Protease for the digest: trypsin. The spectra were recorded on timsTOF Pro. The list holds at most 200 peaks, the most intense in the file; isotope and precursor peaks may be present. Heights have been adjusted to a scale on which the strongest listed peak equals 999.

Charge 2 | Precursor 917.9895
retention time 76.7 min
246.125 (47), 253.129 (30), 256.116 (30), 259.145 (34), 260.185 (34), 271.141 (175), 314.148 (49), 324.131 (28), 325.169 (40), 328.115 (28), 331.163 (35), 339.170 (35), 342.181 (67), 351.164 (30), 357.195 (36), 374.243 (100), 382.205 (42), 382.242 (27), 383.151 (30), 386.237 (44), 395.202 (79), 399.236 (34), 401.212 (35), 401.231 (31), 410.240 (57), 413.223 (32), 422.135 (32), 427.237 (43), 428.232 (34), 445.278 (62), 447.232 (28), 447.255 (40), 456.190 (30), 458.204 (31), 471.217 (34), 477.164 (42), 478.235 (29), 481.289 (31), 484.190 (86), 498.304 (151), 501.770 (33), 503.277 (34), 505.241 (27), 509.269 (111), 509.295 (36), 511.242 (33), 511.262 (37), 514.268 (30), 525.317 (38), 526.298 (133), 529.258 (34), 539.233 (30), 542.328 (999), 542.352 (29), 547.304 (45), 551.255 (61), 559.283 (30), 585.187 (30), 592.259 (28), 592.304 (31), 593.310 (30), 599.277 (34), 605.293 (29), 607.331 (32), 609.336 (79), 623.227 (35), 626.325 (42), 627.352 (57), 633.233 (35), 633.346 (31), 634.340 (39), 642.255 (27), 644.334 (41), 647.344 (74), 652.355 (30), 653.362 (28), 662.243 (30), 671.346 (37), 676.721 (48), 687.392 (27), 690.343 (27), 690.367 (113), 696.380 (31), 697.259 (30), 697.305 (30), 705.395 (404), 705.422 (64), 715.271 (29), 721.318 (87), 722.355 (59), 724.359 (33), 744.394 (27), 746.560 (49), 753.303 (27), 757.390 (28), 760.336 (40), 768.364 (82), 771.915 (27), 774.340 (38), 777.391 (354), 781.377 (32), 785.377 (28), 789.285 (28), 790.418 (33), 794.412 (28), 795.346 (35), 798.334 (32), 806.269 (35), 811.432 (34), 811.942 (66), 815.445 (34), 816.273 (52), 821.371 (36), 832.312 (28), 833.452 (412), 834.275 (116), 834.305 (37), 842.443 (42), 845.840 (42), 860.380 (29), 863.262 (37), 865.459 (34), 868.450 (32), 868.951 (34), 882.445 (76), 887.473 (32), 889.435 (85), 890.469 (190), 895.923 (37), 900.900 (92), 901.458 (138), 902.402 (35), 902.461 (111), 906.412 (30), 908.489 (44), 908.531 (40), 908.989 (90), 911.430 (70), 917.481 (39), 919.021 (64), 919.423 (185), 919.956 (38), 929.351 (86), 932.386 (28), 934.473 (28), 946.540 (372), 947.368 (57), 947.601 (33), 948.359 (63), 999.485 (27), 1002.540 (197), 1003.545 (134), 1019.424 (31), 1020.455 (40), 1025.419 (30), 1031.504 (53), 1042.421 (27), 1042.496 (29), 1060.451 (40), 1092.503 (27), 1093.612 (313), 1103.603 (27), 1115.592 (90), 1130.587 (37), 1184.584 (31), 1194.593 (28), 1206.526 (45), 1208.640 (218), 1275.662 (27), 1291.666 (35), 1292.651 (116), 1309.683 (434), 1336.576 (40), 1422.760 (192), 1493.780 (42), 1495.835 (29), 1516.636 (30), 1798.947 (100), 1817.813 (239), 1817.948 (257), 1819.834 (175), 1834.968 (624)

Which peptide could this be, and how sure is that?
VNGAALTDFIQYPAVQK
Posterior probability: 99%

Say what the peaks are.
y5 542.33 | parent 1834.97 | y11 1309.68 | y7 833.45 | y6 705.40 | y8 946.54 | y9 1093.61 | y10 1208.64 | b10 1002.54 | y12 1422.76 | b3 271.14 | a6 498.30 | b10 iso1 1003.55 | b6 526.30 | y11-NH3 1292.65 | b6-NH3 509.27 | y3 374.24 | parent-H2O^2 908.99 | b9 889.44 | b5-H2O 395.20 | b7-H2O 609.34 | b4 342.18 | y4 445.28 | b7 627.35 | internal NGAA 314.15 | y9^2 547.30 | y13 1493.78 | b11 1130.59 | y11-H2O 1291.67 | y15^2 811.43 | y16^2 iso1 868.95 | b8-H2O 724.36 | b5 413.22 | y16^2 868.45 | b3-H2O 253.13 | b12-H2O 1275.66

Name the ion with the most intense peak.
m/z 542.328 is identified as y5, representing the last 5 residues (PAVQK), charge 1+.